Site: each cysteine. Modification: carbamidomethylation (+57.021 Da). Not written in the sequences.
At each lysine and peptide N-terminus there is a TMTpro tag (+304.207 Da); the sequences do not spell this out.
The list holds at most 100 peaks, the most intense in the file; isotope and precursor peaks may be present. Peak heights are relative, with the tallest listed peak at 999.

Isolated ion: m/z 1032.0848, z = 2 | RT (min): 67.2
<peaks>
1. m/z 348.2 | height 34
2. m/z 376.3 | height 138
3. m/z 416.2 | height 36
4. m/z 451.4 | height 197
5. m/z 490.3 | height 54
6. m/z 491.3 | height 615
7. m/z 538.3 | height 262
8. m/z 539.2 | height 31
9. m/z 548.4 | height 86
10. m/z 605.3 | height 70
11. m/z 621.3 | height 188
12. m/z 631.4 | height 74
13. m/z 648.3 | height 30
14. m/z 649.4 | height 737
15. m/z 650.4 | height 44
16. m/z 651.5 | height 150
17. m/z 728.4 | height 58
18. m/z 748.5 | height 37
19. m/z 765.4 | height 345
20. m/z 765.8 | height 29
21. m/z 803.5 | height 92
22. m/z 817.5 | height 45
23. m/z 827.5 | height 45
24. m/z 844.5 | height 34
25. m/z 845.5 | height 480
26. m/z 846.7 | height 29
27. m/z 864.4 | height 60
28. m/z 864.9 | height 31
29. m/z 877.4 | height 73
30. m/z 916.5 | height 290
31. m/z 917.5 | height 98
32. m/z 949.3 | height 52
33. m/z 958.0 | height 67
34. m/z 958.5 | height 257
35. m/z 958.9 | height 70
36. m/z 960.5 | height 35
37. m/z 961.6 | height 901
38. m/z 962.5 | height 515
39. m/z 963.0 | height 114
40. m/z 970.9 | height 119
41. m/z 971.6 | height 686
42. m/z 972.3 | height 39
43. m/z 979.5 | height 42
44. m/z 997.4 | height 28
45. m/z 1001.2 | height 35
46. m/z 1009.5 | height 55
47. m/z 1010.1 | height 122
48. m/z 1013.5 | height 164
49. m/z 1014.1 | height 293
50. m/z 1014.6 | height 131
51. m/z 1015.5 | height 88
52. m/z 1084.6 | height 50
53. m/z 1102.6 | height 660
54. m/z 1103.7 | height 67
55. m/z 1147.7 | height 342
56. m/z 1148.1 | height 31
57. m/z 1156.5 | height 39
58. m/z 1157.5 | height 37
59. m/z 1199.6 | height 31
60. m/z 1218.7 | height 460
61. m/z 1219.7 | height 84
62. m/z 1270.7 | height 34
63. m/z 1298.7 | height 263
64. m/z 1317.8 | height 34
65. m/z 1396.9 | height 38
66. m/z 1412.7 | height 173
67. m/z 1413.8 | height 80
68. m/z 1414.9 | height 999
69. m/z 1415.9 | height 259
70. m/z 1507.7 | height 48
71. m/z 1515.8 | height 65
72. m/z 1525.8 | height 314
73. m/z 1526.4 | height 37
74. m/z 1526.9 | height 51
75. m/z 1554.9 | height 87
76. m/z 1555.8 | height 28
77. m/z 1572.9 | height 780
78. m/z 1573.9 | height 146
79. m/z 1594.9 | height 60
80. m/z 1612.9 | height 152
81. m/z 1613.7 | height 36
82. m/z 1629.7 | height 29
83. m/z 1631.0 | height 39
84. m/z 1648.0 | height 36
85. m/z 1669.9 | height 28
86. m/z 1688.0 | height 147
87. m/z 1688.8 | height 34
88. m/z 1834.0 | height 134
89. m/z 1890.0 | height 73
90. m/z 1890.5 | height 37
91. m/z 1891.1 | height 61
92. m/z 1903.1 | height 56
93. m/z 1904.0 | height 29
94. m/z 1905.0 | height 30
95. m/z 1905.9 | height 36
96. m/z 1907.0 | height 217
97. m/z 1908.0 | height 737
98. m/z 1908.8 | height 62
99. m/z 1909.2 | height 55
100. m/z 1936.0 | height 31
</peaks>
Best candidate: ADGTPVADAPVNLSK, high, 99%
PTMs: only the fixed ones; Mass error: -0.3 ppm; Share of listed intensity explained: 70%; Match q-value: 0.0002; Protein's organism: Streptomyces formicae; Measured neutral mass: 2062.155 Da; Stretches of unproven order: D8-A9
Annotated peaks: y1 (451.4); y2 (538.3); y3 (651.5); y4 (765.4); y6 (961.6); y8 (1147.7); y9 (1218.7); y10 (1317.8); y11 (1414.9); y12 (1515.8); y13 (1572.9); y14 (1688.0); y14++ (844.5); b1 (376.3); b2 (491.3); b3 (548.4); b4 (649.4); b6 (845.5); b7 (916.5); b9 (1102.6); b10 (1199.6); b11 (1298.7); b12 (1412.7); b13 (1525.8); b14 (1612.9); y4-NH3 (748.5); y11-H2O (1396.9); y13-H2O (1554.9); y14-H2O (1669.9); b4-H2O (631.4); b5-H2O (728.4); b6-H2O (827.5); b8-H2O (1013.5); b9-H2O (1084.6); b14-H2O (1594.9); a4 (621.3); a6 (817.5); y2 isotope (539.2); b4 isotope (650.4); b7 isotope (917.5); y6 isotope (962.5); b9 isotope (1103.7); y9 isotope (1219.7); b12 isotope (1413.8); y11 isotope (1415.9); y13-H2O isotope (1555.8); y13 isotope (1573.9); b14 isotope (1613.7); y14 isotope (1688.8)

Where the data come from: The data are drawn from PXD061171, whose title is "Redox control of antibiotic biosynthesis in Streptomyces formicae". Origin (species): Streptomyces formicae. Experimental condition: material: whole-cell biomass; medium: SFM agar; time: 5 days growth. Protease for the digest: trypsin. Note that the data were acquired on Orbitrap Eclipse with CID fragmentation. MS2 resolution: low (0.5 m/z tolerance).